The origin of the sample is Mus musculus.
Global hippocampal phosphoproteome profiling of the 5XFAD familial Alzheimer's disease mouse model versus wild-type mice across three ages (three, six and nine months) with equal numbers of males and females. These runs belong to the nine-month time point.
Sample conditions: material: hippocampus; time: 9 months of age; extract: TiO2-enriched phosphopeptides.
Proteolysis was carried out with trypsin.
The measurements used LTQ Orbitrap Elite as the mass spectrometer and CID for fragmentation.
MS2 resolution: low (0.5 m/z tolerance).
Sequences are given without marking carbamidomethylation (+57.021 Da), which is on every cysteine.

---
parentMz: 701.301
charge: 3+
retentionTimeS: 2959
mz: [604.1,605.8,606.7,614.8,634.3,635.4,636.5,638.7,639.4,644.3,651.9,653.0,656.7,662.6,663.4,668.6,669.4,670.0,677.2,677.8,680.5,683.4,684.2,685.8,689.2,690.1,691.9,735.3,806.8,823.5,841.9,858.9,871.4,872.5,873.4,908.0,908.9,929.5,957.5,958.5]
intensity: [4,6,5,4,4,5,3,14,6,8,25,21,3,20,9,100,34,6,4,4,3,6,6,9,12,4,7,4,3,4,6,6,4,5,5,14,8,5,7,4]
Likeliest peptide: STVASCMHRQET(ph)VDCLK 70%; or STVAS(ph)CMHRQETVDCLK 30%
From protein: Calcium/calmodulin-dependent protein kinase type II subunit alpha (Camk2a, P11798)
Position in protein: 275-291
Neutral mass: 2100.881 Da
Annotation (top candidate): {"y(15)(3+)": 638.7, "p-H3PO4(3+)": 668.6, "b(12)-H3PO4(2+)": 685.8, "y(14)(2+)": 908.0, "b(16)-H3PO4(2+)": 929.5}